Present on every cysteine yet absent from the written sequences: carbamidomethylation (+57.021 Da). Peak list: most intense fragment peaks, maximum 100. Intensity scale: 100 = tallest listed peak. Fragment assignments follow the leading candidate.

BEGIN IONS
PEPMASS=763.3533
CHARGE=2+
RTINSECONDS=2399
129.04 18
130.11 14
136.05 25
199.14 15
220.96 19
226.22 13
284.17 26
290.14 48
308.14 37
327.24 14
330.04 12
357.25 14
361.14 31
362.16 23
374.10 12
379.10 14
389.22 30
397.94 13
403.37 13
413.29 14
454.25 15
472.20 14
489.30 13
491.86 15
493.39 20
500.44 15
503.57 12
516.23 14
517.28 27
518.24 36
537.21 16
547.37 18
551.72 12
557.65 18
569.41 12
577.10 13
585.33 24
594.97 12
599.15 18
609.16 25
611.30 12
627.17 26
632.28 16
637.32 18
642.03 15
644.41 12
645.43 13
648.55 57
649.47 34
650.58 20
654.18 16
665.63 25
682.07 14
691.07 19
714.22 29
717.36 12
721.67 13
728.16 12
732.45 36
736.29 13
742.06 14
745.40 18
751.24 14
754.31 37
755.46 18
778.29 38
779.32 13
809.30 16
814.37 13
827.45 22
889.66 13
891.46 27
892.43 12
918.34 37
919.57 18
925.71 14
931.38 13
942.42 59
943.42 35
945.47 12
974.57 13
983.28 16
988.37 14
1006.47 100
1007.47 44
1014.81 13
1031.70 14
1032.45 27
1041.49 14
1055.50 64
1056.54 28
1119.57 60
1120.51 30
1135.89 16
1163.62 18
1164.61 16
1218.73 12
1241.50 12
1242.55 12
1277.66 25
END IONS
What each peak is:
284.17,y2
518.24,y4
778.29,y6
891.46,y7
1006.47,y8
1119.57,y9
1218.73,y10
682.07,y12++
308.14,b3
632.28,y5-NH3
290.14,b3-H2O
389.22,b4-H2O
754.31,p-H2O++
779.32,y6 iso1
892.43,y7 iso1
1007.47,y8 iso1
1120.51,y9 iso1
Best candidate: YGSVIDIEMSM(ox)HK
Certainty: probable
Mods: oxidation on M11 | Monoisotopic mass: 1524.6953 Da | Intensity explained: 27% | Bond coverage: 8 of 12 | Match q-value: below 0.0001 | Measured neutral mass: 1524.692 Da | Order not shown by the fragments: G2-S3, E8-M9, S10-M11, H12-K13

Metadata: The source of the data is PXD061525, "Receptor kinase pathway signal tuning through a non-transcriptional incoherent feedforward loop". Sample source (organism): Arabidopsis thaliana. Peptides were produced with trypsin as the protease. Acquisition was done on Orbitrap Fusion. Fragment tolerance: 0.5 m/z.